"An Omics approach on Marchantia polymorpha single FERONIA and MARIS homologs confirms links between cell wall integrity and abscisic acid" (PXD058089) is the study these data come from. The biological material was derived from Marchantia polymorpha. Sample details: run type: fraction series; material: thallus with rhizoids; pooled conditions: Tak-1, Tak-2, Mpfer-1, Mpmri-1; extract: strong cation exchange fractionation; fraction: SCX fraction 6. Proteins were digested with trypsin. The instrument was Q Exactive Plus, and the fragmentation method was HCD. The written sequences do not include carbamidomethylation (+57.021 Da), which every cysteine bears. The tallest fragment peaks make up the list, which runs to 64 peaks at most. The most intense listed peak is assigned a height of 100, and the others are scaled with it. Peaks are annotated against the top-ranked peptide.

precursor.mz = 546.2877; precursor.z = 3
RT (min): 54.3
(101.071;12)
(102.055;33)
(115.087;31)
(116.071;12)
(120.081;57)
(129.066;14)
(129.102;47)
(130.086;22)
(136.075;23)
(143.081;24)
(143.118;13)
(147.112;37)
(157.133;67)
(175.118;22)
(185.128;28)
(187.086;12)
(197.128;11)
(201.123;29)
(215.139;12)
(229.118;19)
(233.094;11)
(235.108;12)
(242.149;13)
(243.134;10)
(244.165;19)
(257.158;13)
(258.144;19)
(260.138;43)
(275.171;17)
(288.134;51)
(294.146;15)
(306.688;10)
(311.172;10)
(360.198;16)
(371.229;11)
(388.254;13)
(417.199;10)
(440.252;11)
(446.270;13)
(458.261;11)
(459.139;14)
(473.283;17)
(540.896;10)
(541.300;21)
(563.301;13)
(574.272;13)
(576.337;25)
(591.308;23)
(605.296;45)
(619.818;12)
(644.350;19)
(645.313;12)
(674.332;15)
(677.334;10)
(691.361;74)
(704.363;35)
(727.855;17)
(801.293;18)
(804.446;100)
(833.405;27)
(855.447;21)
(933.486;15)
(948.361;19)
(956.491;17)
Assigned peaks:
101.071 → imm Q
102.055 → imm E
129.102 → y1-H2O
130.086 → y1-NH3
147.112 → y1
257.158 → y2-H2O
258.144 → y2-NH3
275.171 → y2
294.146 → b5-H2O 2+
371.229 → b3
388.254 → y3
417.199 → int(LDST)
440.252 → b4-H2O
458.261 → b4
541.300 → b5-CH4SO
576.337 → y5
605.296 → b5
674.332 → y6-NH3
691.361 → y6
704.363 → b6
804.446 → y7
833.405 → b7
933.486 → y8
Possible sequences:
  KLESM(+15.99)VELDSTLQK [almost certain, 99%]
Mods: oxidation on M5
Formula: C69H121N17O26S
Calculated monoisotopic mass: 1635.8389 Da
Precursor mass error: +1.4 ppm
Intensity explained: 44%
Backbone bonds with an ion: 10 of 13
Precursor neutral mass: 1635.841 Da
Order not fixed by the main ion series: K1-E3, S10-T11